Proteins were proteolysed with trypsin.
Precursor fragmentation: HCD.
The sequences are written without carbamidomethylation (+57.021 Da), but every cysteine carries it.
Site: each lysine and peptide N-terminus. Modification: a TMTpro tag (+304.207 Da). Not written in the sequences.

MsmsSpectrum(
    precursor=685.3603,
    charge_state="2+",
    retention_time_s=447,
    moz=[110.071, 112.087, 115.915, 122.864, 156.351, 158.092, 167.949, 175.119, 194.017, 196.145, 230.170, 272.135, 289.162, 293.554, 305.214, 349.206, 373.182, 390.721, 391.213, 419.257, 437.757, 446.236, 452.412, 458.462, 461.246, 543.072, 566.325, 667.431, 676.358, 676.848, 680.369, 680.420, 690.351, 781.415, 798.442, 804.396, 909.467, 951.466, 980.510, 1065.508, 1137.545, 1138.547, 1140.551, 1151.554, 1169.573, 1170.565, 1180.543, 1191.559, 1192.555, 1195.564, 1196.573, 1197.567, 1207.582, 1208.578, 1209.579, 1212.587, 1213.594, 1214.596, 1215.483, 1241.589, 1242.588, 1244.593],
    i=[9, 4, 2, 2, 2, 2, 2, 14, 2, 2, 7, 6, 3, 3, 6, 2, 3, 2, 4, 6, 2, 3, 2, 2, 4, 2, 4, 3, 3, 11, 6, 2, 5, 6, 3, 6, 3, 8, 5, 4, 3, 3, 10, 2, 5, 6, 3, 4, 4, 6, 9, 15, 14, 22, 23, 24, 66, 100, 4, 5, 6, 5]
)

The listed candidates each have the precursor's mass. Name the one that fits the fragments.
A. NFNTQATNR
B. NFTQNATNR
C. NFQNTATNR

(A)
Matched b and y fragment ions: 12 for A, 9 for B and 9 for C.

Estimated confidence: almost certain
Assignments:
175.119,y1
676.848,precursor-NH3++
951.466,y8
419.257,b1
680.369,b3
272.135,y2-NH3
305.214,cleaved tag
781.415,b4
804.396,y7
980.510,b6
690.351,y6
461.246,y4
566.325,b2
112.087,R-NH3 immonium
373.182,y3-NH3
289.162,y2
909.467,b5
676.358,precursor-H2O++
158.092,y1-NH3